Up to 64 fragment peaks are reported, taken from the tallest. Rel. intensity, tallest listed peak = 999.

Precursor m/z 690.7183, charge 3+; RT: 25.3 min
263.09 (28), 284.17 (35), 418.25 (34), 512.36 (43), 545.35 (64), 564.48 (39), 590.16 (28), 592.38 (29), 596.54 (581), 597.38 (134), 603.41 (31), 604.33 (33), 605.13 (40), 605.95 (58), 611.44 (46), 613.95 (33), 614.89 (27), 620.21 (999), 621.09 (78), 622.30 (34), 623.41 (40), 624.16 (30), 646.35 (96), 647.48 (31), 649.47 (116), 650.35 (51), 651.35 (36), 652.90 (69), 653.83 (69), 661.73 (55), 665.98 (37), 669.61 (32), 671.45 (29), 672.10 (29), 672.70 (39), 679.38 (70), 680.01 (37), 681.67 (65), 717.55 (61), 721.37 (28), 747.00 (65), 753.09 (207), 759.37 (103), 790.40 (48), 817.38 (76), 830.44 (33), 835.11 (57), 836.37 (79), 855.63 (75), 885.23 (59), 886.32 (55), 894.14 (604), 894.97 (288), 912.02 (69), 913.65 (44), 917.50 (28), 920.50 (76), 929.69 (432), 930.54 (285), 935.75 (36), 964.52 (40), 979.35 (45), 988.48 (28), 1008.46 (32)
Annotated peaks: b(3)+ at 284.17 | y(5)+ at 592.38 | y(18)+++ at 596.54 | y(12)++ at 611.44 | y(19)+++ at 620.21 | b(7)+ at 623.41 | y(6)+ at 649.47 | y(6)+ 13C at 650.35 | y(15)++ at 753.09 | y(18)++ at 894.14 | y(19)++ at 929.69 | y(9)+ at 964.52
Peptide call: IVAPGKGILAADESVGSMAKR
Certainty: firm
Other contenders: none found
Mods: none; Explained intensity: 51%; From protein: Fructose-bisphosphate aldolase C (Aldoc, P09117); Location: 23-43; Precursor neutral mass: 2069.133 Da; Order not fixed by the main ion series: I1-V2, P4-K6, A10-D12, E13-V15, S17-R21

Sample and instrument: Sample species: Rattus norvegicus. The sample: strain: Brown Norway; material: retina. Digestion: trypsin. Spectrometer: LTQ Orbitrap Velos. Expect fragment mass errors of up to 0.5 m/z.